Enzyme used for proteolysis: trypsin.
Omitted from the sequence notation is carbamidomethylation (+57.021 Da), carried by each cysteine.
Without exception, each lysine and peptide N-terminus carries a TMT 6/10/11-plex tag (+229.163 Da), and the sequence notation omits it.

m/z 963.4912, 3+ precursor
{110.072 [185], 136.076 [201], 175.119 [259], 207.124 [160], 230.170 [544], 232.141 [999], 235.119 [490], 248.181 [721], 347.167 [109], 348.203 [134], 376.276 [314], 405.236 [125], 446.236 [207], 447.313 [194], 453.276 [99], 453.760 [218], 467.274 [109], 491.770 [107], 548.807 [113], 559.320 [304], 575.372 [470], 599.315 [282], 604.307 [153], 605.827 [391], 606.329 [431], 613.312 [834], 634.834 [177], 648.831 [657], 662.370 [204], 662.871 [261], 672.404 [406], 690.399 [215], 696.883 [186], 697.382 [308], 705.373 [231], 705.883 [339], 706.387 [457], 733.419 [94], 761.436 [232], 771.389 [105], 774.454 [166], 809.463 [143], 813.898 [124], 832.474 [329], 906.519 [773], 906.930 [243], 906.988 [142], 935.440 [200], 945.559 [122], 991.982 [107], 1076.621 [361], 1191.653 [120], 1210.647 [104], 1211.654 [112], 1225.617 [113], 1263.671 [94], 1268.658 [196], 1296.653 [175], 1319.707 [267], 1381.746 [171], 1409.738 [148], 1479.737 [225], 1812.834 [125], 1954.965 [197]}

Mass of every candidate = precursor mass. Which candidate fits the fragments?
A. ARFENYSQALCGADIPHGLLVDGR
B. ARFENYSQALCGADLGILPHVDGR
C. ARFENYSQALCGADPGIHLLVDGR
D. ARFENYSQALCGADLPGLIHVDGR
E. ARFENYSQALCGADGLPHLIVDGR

ARFENYSQALCGADGLPHLIVDGR, candidate E. The matched b and y ions number 20 for A, 21 for B, 22 for C, 20 for D and 25 for E.

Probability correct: 99%
Peak annotations:
mz,ion
232.141,y2
613.312,b8++
906.519,y8
648.831,b9++
230.170,intact tag
235.119,internal-PH
672.404,y6
1076.621,y10
559.320,y5
1319.707,y13
175.119,y1
906.930,b14++
705.373,b10++
1479.737,y14
453.760,y8++
446.236,y4
136.076,imm. Y
935.440,b15++
1268.658,a9
110.072,imm. H
1296.653,b9
1381.746,a10
207.124,internal-PH-CO
604.307,b8-H2O++
1409.738,b10
809.463,y7
348.203,internal-LPH
405.236,y7++
813.898,b12++
1191.653,y11
1225.617,b8
347.167,y3
991.982,b16++
733.419,b4